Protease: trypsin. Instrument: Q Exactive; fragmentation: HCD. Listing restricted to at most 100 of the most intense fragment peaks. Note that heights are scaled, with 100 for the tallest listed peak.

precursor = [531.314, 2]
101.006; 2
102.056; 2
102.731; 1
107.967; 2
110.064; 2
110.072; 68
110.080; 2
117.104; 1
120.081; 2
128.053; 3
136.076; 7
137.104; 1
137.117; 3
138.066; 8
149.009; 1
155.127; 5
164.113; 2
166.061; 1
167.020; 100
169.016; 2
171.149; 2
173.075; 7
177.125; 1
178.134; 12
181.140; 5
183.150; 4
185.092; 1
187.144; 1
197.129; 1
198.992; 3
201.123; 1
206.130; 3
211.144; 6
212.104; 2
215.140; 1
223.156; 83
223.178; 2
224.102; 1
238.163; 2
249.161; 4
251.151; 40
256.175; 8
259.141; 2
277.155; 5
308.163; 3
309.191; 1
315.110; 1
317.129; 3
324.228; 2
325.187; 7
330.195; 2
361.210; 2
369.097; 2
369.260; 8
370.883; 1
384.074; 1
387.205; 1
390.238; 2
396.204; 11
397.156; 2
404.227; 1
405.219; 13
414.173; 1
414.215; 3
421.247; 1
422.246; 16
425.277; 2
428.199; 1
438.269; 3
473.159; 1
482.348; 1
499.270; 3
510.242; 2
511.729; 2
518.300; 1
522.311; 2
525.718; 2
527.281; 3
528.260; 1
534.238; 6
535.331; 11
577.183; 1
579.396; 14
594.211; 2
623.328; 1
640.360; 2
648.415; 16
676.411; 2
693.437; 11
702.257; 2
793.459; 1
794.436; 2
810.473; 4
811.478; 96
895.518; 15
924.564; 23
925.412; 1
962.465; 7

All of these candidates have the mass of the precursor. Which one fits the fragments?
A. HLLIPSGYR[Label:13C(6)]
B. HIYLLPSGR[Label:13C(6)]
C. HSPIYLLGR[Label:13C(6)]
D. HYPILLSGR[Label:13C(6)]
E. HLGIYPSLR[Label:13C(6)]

Choose B, HIYLLPSGR[Label:13C(6)].

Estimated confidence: high, 99%
Labelled peaks: 181.14 is y1, 238.16 is y2, 422.25 is y4, 535.33 is y5, 648.42 is y6, 811.48 is y7, 924.56 is y8, 251.15 is b2, 414.22 is b3, 164.11 is y1-NH3, 308.16 is y3-NH3, 405.22 is y4-NH3, 518.30 is y5-NH3, 396.20 is b3-H2O, 223.16 is a2, 522.31 is precursor-H2O²⁺, 183.15 is int LP-CO, 185.09 is int PS, 211.14 is int LP, 249.16 is int IY-CO, 277.16 is int IY, 324.23 is int LLP, 390.24 is int IYL, 110.07 is imm. H, 136.08 is imm. Y